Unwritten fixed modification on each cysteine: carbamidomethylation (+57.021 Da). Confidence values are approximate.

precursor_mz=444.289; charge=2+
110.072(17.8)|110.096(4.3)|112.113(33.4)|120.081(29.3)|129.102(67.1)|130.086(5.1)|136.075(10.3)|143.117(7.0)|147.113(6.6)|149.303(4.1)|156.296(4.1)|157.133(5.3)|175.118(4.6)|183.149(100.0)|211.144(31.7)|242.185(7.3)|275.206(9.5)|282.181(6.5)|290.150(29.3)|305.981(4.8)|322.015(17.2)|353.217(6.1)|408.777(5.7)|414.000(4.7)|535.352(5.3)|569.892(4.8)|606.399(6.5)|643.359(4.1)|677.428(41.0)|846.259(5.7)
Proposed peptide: (+26)-ALAAFLKK, probable
Modified residues: an acetaldehyde adduct on the N-terminus; Theoretical neutral mass: 886.5640 Da; Share of listed intensity explained: 72%; Cleavages seen: 5 of 7; Protein: Small ribosomal subunit protein eS19 (RPS19, P39019); Location: 17-24; Species: Homo sapiens
What each peak is: 147.113 [y1 +K], 275.206 [y2 +K], 535.352 [y4 +FL], 606.399 [y5 +A], 677.428 [y6 +A], 211.144 [b2 +(+26)-AL], 282.181 [b3 +A], 353.217 [b4 +A], 129.102 [y1-H2O], 130.086 [y1-NH3], 183.149 [a2], 242.185 [internal-LK], 290.150 [internal-AAF], 120.081 [imm(F)]

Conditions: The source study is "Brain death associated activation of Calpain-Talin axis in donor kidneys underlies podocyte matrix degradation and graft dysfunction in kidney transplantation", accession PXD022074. Sample organism: Homo sapiens. Biopsies homogenised in RIPA with inhibitors; pools of five per outcome separated by SDS-PAGE, lanes cut into horizontal slices, in-gel reduction, alkylation and trypsin digestion; nano-UHPLC-MS/MS on Q Exactive HF, label-free. Recorded for this sample: run type: fraction series; material: kidney cortex biopsy, pooled; fraction: gel slice 22. The enzyme used for digestion was trypsin. Acquisition was done on Q Exactive HF.